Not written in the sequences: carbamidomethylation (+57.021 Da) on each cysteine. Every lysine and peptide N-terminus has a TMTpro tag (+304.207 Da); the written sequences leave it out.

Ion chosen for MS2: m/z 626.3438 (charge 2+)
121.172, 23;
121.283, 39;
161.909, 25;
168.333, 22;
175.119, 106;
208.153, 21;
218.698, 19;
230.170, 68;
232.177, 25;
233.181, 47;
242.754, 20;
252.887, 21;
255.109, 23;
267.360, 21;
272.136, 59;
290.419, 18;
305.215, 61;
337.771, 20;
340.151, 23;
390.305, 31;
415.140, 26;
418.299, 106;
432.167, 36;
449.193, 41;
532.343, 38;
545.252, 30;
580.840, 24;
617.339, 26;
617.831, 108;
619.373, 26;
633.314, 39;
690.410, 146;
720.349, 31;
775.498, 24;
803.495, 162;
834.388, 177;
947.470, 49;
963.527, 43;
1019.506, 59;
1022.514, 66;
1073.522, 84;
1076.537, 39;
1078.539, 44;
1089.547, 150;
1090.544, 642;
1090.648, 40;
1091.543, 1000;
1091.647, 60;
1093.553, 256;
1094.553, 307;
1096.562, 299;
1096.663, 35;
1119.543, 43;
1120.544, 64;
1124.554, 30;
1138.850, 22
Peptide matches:
1) LNSALCNR 99%
Mods: only the fixed ones | Molecular formula: C45[13C]7H91N15[15N]2O16S | Calculated monoisotopic mass: 1250.6726 Da | Matched intensity: 25% | Bond coverage: 7 of 7 | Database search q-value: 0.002 | Protein: Dual E2 ubiquitin-conjugating enzyme/E3 ubiquitin-protein ligase BIRC6 (Birc6, O88738) | Organism: Mus musculus | Neutral mass: 1250.673 Da | Order not shown by the fragments: none
Matched peaks:
  175.119 y1
  449.193 y3
  633.314 y5
  720.349 y6
  834.388 y7
  418.299 b1
  532.343 b2
  619.373 b3
  690.410 b4
  803.495 b5
  963.527 b6
  272.136 y2-NH3
  432.167 y3-NH3
  545.252 y4-NH3
  390.305 a1
  775.498 a5
  617.339 p-H2O 2+
  617.831 p-NH3 2+
  305.215 cleaved tag

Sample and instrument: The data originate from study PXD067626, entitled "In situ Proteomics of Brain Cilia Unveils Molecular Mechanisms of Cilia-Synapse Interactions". organism=Mus musculus. Sample conditions: extract: streptavidin-enriched biotinylated proteins; fraction: fraction 8. Digestion protease: trypsin. The technique used to fragment the peptides was HCD.